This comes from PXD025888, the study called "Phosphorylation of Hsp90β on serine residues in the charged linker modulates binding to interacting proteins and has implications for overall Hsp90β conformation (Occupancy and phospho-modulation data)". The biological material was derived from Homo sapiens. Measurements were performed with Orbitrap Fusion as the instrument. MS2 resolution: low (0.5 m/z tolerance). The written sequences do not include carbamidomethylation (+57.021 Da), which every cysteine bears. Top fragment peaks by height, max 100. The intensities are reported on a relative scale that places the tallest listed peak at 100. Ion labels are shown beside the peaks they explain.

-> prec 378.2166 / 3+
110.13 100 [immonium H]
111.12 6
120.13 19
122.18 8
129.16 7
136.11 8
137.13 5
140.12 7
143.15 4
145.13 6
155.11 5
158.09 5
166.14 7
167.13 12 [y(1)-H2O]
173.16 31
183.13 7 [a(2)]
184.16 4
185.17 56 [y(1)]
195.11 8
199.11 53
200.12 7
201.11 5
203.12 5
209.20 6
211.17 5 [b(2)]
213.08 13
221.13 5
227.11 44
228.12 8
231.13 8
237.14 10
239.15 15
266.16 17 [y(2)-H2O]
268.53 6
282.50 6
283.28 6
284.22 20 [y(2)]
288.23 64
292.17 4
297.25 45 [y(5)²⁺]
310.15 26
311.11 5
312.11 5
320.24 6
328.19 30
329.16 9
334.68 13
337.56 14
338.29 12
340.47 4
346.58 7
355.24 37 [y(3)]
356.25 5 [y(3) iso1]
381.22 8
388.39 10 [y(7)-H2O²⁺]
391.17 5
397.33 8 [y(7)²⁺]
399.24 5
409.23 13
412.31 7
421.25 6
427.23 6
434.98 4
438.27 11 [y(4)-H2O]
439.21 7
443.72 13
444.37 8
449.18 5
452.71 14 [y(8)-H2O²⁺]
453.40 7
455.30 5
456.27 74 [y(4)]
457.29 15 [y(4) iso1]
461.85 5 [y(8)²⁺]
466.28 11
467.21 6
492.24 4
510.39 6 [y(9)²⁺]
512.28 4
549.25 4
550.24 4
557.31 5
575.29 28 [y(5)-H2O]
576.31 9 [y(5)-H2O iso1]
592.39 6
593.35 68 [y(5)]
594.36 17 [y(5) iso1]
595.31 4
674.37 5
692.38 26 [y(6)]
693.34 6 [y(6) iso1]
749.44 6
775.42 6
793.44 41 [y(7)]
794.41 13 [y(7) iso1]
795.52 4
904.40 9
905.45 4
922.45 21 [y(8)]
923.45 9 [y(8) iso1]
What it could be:
- LPETVHTAVR[Label:13C(6)15N(4)] 0.99
Modifications: a heavy SILAC label on R10
Intensity explained: 49%
Species: Homo sapiens
Measured neutral mass: 1131.628 Da